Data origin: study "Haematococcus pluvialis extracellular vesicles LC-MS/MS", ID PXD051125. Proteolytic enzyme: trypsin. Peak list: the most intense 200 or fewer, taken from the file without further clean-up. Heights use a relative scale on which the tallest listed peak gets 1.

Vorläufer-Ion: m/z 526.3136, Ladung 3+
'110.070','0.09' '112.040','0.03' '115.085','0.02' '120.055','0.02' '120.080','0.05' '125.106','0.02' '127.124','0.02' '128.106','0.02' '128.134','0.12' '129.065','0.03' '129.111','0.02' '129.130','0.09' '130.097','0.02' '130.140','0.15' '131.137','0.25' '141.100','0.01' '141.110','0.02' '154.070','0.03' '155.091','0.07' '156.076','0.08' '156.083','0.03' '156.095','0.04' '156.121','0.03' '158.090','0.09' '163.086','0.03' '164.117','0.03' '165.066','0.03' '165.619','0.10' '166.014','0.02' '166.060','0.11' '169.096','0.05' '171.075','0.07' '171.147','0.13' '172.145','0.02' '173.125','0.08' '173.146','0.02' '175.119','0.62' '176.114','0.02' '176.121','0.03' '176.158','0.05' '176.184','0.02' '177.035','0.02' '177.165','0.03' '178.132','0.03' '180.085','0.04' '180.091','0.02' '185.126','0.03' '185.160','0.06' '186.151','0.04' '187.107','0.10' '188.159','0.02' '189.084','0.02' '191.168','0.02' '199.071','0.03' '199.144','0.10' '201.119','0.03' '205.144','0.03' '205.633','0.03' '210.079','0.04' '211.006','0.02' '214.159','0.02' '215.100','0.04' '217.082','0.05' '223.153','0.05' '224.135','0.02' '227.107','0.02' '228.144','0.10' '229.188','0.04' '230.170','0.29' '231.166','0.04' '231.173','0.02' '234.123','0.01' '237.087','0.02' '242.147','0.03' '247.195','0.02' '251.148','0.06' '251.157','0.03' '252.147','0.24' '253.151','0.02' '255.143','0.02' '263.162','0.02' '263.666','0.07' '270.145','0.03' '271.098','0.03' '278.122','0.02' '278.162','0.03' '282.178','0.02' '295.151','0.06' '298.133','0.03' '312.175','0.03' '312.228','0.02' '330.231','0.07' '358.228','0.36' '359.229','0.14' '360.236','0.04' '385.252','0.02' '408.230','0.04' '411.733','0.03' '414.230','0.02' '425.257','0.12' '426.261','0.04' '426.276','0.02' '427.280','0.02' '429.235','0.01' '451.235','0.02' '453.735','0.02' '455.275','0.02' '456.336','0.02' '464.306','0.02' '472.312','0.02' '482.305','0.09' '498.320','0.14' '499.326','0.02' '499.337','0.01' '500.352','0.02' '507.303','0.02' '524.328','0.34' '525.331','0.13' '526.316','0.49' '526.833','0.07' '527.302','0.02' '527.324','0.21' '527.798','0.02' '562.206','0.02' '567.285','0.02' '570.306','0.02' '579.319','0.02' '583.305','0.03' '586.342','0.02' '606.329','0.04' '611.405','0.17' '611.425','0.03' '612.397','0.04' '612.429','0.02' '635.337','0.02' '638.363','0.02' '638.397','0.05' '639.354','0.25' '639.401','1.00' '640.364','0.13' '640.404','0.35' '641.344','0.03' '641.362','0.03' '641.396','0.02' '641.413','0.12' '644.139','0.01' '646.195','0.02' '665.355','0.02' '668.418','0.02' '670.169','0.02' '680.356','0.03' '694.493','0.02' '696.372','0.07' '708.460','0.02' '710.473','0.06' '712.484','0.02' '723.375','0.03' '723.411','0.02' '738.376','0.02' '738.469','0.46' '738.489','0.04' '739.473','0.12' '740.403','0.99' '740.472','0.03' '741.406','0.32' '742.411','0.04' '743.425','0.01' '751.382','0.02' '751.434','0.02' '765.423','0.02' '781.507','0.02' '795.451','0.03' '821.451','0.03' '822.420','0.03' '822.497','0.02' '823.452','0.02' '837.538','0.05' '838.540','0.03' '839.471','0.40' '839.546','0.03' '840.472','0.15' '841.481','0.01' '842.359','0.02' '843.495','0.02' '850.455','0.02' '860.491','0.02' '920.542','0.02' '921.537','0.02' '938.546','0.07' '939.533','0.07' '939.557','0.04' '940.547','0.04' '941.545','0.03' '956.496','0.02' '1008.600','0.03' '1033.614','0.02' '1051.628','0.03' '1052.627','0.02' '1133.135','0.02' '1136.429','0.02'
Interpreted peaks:
ion	m/z
immonium H	110.070
tag reporter	127.124
tag reporter	128.134
tag reporter	129.130
tag reporter	130.140
tag reporter	131.137
int PA-CO	141.100
y1-NH3	158.090
int PA	169.096
int VV-CO	171.147
y1	175.119
y1 isotope	176.121
int AL	185.126
int TD-H2O	199.071
int VV	199.144
int TD	217.082
int LH-CO	223.153
cleaved tag	230.170
cleaved tag isotope	231.173
int LH	251.148
int PAL	282.178
y2-NH3	295.151
y2	312.175
int LVV	312.228
a1	330.231
b1	358.228
b1 isotope	359.229
b1 2nd isotope	360.236
y3-NH3	408.230
y7-NH3^2	411.733
y3	425.257
y3 isotope	426.261
int TDVL	429.235
b2	455.275
a3	498.320
a3 isotope	499.326
y4-NH3	507.303
y4	524.328
y4 isotope	525.331
p^3	526.316
a4	611.405
y5	639.354
b4	639.401
b4 isotope	640.404
a5	710.473
y6-NH3	723.375
b5	738.469
b5 isotope	739.473
y6	740.403
b5 2nd isotope	740.472
y6 isotope	741.406
y6 2nd isotope	742.411
y7-H2O	821.451
b6	837.538
b6 isotope	838.540
y7	839.471
b6 2nd isotope	839.546
y7 isotope	840.472
y7 2nd isotope	841.481
y8-H2O	920.542
y8-H2O isotope	921.537
y8	938.546
y8 isotope	939.557
y9-H2O	1033.614
y9	1051.628
y9 isotope	1052.627
Call: (tmt)-QPALVVTDVLHR
ID confidence: 0.99
Modifications: a TMT 6/10/11-plex tag on the N-terminus
Elemental formula: C68[13C]4H122N19[15N]O19
Cleavages seen: 11 of 11
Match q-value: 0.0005
Measured neutral mass: 1575.919 Da